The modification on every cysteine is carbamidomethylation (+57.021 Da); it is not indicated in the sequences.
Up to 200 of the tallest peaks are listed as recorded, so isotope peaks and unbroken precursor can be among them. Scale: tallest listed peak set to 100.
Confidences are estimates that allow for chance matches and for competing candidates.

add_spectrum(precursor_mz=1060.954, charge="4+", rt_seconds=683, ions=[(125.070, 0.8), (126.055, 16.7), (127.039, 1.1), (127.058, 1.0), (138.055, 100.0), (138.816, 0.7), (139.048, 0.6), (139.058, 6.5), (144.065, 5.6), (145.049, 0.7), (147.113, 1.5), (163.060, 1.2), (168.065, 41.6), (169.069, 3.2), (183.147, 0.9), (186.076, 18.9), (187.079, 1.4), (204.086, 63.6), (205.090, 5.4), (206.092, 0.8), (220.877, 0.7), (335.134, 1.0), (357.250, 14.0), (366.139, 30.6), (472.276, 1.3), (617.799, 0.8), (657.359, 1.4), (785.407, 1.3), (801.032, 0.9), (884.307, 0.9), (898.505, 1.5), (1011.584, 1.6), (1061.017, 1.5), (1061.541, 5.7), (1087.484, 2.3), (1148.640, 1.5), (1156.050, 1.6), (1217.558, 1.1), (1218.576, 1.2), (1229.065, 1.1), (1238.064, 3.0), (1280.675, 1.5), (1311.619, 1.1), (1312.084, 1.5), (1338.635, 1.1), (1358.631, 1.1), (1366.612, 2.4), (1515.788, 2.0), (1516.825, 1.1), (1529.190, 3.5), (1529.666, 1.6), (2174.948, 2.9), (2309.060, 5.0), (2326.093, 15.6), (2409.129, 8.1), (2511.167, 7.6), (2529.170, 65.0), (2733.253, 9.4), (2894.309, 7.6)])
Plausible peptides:
- YGNMTEDHVMHLLQNADPLK with an N-glycan of about 1915 Da, composition not settled, 90%
Fragment assignments: oxonium HexNAc fragment at 138.055, oxonium HexNAc fragment M+1 at 139.058, oxonium HexNAc fragment at 144.065, y1 at 147.113, oxonium HexNAc-2H2O at 168.065, oxonium HexNAc-2H2O M+1 at 169.069, oxonium HexNAc-H2O at 186.076, oxonium HexNAc-H2O M+1 at 187.079, oxonium HexNAc at 204.086, oxonium HexNAc M+1 at 205.090, oxonium HexNAc M+2 at 206.092, y3 at 357.250, oxonium HexHexNAc at 366.139, y4 at 472.276, y6 at 657.359, y7 at 785.407, y8 at 898.505, y9 at 1011.584, y10 at 1148.640, Y0 at 2326.093, Y1 at 2529.170, Y3 at 2894.309

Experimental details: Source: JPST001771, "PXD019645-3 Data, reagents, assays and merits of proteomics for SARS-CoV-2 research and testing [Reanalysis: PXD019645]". The proteins had been digested by trypsin. Analysis was carried out on Orbitrap Fusion Lumos.